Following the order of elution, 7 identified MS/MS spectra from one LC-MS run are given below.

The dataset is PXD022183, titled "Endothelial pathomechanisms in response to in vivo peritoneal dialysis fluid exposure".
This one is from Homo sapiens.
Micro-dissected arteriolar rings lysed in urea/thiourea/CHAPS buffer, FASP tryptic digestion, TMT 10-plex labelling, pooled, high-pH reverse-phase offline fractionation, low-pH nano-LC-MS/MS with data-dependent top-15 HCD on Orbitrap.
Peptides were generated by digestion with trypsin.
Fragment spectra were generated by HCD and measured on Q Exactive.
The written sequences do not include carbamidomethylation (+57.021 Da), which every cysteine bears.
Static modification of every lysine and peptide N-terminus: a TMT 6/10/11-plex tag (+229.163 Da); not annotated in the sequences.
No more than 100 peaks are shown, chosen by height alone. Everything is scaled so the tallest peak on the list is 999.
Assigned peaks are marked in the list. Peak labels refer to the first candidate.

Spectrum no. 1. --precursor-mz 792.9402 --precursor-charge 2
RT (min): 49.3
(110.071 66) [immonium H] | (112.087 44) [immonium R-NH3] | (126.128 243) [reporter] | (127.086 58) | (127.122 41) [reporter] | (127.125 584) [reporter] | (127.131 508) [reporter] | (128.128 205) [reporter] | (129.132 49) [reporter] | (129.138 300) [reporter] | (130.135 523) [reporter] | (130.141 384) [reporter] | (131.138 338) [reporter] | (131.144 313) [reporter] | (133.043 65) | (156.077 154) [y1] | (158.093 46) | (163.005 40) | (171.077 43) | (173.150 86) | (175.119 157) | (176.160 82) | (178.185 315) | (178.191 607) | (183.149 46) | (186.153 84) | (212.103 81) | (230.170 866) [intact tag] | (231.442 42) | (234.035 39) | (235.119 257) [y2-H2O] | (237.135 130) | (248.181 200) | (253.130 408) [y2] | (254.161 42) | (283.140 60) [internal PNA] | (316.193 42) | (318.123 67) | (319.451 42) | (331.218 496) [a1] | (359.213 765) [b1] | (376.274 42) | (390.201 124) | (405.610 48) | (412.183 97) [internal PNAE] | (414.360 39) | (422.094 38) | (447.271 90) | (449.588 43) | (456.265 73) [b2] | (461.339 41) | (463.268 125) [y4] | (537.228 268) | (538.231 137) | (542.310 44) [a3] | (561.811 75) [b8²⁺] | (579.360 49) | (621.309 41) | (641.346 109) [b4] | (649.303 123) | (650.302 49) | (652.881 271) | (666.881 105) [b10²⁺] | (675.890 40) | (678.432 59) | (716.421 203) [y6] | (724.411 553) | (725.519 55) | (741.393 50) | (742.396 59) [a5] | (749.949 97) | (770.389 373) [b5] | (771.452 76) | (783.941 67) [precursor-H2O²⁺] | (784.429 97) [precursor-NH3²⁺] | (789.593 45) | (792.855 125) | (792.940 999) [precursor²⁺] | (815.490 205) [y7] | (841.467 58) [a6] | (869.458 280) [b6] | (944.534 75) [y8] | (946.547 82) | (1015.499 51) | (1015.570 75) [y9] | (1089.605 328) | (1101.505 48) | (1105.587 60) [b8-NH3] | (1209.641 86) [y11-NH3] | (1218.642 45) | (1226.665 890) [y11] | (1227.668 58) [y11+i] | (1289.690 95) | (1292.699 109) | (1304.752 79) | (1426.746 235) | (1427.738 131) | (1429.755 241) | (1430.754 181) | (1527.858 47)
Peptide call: EPNAEVPRPIPH
Probability: 99%

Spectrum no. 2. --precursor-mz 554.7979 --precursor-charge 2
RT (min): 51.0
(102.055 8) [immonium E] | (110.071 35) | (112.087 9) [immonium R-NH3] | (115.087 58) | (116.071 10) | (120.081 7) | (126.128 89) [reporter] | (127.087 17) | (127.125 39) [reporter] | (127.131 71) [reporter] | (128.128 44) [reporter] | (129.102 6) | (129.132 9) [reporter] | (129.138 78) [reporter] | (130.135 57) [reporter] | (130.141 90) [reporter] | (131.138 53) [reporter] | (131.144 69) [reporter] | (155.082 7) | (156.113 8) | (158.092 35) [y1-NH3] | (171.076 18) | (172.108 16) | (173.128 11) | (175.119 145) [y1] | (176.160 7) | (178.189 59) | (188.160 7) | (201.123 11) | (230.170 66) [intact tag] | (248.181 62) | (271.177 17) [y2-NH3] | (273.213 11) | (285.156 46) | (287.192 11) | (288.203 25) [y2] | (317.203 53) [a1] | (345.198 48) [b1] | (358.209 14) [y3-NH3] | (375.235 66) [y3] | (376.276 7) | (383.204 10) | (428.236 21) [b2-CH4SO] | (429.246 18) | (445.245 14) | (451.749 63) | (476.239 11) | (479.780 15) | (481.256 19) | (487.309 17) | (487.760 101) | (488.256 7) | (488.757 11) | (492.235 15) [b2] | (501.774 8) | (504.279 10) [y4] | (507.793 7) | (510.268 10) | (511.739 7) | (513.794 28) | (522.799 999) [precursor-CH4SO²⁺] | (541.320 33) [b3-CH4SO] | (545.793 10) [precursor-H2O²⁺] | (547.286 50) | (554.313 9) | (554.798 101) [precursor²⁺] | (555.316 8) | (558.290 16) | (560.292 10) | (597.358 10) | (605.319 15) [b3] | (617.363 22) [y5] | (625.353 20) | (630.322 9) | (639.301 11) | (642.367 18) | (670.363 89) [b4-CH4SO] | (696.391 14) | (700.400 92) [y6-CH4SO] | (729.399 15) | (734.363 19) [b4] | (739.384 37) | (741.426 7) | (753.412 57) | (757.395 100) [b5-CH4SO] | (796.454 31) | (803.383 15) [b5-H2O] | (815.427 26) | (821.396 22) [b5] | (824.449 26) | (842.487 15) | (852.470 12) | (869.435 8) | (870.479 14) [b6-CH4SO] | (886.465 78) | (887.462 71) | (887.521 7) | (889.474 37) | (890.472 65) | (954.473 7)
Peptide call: DM(+15.99)LESIR
Probability: 99%

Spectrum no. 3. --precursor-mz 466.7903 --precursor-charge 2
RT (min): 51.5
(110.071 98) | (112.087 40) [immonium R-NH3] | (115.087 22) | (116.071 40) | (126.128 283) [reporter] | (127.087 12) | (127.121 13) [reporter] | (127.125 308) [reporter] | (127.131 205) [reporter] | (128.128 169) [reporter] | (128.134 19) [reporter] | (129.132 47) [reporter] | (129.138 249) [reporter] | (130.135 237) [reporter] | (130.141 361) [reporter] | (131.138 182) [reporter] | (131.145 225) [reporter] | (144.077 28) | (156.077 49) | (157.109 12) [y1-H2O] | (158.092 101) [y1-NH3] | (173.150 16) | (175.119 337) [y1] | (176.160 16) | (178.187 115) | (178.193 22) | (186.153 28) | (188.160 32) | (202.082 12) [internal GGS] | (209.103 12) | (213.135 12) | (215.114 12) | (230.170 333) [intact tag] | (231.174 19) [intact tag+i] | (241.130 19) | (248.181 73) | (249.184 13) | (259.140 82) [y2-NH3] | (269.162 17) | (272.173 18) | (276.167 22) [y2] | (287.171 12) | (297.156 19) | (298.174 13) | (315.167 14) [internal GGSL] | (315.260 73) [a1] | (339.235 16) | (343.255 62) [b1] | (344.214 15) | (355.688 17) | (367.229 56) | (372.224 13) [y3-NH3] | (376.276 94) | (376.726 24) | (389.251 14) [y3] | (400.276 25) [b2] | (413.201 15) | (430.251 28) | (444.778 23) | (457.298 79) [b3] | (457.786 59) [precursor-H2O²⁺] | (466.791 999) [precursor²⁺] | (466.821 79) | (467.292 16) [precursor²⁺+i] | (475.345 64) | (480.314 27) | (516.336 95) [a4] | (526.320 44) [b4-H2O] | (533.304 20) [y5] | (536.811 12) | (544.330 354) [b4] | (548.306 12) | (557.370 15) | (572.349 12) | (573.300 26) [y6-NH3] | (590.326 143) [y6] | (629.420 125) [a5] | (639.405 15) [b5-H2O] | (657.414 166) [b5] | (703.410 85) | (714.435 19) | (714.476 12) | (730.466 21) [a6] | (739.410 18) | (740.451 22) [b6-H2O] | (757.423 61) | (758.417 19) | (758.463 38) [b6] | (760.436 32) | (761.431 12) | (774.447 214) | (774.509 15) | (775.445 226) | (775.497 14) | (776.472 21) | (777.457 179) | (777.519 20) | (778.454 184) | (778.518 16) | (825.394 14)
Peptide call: LGGSLTR
Probability: 99%

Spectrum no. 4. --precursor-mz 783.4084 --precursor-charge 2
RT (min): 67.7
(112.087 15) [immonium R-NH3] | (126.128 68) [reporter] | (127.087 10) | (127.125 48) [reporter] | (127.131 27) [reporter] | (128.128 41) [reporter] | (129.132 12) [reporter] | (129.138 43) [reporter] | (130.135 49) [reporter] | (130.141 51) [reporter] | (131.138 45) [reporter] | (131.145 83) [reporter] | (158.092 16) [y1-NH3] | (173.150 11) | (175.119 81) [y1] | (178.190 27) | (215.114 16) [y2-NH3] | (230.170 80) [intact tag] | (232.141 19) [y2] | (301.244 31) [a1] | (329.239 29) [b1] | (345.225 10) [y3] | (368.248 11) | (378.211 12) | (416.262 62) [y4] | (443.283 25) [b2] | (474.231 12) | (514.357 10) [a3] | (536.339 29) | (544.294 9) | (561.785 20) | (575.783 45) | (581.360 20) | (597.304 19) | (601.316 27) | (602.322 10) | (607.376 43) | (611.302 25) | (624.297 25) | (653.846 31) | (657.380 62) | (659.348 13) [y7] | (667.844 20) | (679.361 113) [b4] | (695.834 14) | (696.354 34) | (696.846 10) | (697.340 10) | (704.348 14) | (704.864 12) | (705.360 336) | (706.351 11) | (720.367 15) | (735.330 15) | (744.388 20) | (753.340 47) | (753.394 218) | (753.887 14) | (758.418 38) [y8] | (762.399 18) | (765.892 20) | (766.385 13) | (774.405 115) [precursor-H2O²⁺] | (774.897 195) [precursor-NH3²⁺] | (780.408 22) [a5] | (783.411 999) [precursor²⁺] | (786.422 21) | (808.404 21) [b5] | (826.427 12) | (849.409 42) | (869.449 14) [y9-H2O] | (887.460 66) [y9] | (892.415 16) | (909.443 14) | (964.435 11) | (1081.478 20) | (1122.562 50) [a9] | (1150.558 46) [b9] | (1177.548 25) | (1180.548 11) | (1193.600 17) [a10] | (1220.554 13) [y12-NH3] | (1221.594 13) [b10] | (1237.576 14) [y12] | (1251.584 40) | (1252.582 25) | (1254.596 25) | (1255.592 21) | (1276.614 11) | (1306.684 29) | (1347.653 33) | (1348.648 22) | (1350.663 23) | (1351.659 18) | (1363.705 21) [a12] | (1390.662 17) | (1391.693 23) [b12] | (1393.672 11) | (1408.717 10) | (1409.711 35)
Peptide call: VNVDEVGGEALGR with a sodium ion in place of a proton (+21.982 Da); the site is not settled
Probability: 90%

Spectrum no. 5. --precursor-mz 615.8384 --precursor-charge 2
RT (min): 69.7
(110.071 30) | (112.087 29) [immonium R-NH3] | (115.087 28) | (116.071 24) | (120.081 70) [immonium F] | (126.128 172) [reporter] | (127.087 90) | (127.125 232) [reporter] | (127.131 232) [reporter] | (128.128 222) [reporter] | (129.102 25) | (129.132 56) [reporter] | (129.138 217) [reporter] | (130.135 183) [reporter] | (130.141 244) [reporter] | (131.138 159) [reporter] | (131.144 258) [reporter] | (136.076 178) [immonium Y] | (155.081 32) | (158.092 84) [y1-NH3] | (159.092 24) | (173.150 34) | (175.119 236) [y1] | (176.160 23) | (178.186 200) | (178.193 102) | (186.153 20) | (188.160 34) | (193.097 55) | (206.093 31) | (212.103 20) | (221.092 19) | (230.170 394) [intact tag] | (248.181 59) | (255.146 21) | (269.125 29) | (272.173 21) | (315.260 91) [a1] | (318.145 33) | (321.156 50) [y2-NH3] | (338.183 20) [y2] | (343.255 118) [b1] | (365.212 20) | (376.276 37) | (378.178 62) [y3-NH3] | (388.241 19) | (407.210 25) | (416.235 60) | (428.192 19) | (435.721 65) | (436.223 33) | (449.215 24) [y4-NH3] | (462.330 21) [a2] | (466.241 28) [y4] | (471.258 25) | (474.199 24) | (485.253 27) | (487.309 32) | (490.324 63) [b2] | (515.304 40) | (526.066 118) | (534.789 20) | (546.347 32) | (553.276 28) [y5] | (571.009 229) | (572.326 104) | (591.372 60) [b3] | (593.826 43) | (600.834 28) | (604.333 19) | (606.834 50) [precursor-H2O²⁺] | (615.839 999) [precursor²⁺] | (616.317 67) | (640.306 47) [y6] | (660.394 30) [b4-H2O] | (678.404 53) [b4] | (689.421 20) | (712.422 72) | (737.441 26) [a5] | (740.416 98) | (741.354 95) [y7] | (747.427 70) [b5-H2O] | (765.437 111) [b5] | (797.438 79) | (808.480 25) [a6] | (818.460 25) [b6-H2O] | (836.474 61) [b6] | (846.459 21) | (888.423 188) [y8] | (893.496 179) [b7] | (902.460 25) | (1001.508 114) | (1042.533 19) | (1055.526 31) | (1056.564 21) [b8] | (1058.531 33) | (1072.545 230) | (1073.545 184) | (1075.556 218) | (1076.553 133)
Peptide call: LFTSSAGYR
Probability: 99%

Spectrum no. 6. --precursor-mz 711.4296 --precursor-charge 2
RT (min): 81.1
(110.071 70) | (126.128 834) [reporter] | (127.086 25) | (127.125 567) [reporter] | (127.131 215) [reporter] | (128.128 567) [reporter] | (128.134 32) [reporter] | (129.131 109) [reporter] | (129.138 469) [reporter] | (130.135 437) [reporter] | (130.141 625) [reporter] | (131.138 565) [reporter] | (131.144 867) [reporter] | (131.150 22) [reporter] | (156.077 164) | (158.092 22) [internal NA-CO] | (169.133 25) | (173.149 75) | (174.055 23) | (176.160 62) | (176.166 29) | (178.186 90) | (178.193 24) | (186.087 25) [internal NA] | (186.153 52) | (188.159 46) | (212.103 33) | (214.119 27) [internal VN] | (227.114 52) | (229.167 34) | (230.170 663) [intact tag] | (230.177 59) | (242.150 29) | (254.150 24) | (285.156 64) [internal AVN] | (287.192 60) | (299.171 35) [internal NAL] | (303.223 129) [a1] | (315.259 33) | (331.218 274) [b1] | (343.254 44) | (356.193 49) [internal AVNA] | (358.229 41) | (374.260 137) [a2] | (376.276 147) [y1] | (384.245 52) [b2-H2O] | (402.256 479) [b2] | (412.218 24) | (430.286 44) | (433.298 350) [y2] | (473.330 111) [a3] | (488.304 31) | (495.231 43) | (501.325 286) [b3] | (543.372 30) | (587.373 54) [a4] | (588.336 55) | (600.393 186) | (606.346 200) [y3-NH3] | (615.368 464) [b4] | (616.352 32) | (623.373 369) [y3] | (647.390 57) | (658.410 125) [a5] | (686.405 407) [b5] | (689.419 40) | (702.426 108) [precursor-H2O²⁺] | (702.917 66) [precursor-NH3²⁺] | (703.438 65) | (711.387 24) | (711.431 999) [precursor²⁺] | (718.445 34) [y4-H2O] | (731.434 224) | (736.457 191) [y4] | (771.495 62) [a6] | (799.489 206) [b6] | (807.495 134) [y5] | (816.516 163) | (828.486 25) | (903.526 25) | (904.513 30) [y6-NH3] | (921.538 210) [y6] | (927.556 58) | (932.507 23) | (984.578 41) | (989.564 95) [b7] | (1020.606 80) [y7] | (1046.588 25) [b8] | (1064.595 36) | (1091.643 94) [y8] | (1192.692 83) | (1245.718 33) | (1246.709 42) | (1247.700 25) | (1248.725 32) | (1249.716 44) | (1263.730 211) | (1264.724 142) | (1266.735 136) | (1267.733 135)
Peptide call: TAVNALW(+3.99)GK
Probability: 90%

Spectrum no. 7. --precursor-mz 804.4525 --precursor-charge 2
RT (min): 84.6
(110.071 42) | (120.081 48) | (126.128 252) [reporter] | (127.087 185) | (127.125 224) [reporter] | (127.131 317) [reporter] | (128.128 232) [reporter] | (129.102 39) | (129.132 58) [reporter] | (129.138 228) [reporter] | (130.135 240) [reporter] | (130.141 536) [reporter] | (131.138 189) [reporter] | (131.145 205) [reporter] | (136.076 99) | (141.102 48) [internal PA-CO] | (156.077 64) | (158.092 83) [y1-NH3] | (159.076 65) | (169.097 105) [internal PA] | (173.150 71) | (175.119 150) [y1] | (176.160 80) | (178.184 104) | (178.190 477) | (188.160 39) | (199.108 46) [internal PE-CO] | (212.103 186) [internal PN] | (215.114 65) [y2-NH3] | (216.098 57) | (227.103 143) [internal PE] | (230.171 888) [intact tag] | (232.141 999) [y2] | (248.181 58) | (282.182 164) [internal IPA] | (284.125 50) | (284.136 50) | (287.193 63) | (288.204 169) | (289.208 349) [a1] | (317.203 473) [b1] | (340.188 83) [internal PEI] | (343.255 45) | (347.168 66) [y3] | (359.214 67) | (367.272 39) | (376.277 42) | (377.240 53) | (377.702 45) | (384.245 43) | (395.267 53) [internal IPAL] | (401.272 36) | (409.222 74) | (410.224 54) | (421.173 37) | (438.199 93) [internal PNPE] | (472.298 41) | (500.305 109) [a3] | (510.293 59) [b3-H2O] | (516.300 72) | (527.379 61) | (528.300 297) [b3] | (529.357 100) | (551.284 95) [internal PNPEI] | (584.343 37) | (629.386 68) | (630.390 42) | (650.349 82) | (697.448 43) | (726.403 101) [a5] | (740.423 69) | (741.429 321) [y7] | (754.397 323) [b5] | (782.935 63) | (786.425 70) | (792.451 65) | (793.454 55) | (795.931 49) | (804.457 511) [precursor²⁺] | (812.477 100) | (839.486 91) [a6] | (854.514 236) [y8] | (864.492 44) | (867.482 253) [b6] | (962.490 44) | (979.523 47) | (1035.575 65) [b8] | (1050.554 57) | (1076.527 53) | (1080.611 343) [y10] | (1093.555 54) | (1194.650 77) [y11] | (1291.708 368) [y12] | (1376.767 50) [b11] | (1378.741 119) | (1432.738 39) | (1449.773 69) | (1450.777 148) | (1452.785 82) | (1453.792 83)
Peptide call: SPNPEIPALLDGR
Probability: 99%